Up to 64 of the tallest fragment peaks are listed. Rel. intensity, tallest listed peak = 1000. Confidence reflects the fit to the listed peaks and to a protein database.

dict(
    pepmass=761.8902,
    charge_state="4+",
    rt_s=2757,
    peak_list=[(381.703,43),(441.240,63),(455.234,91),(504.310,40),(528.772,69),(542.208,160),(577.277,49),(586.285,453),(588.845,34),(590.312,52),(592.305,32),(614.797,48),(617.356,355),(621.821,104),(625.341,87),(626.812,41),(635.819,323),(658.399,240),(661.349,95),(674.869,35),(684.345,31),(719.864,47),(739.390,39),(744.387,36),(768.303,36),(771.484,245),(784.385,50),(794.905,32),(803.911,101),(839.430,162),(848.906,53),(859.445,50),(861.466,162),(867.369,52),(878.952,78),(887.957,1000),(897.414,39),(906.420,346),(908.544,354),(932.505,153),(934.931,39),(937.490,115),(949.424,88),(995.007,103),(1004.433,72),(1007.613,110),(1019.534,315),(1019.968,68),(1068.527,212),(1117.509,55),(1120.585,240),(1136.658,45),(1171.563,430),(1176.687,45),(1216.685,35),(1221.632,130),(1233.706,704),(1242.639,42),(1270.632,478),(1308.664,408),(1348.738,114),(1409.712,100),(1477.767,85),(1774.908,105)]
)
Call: RKPQDHFFDVPAEEDPEVHLGQLK(+57.02)R
Certainty: more likely than not
Interpreted peaks: 381.703 = b6 2+, 455.234 = b7 2+, 504.310 = y8 2+, 528.772 = b8 2+, 542.208 = int PAEED, 577.277 = b9-H2O 2+, 586.285 = b9 2+, 592.305 = y15 3+, 617.356 = y10 2+, 625.341 = b5, 626.812 = b10-H2O 2+, 635.819 = b10 2+, 658.399 = y5, 674.869 = y11 2+, 684.345 = b11 2+, 719.864 = b12 2+, 739.390 = y12 2+, 744.387 = b6-H2O, 771.484 = y6, 784.385 = b13 2+, 794.905 = y13-H2O 2+, 803.911 = y13 2+, 839.430 = y14 2+, 848.906 = b14 2+, 878.952 = y15-H2O 2+, 887.957 = y15 2+, 897.414 = b15-H2O 2+, 906.420 = b15 2+, 908.544 = y7, 937.490 = y16 2+, 995.007 = y17 2+, 1007.613 = y8, 1136.658 = y9, 1171.563 = b9, 1216.685 = y10-NH3, 1233.706 = y10, 1242.639 = a10, 1270.632 = b10, 1348.738 = y11, 1477.767 = y12, 1774.908 = y15

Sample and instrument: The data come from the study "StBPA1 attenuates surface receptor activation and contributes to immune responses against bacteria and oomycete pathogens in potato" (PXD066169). Biological source: Solanum tuberosum. Sample details: material: recombinant protein (GST-StBPA) in vitro kinase reaction; treatment: MBP-StBAK1 kinase domain. The protease here was trypsin. The mass spectrometer was Q Exactive.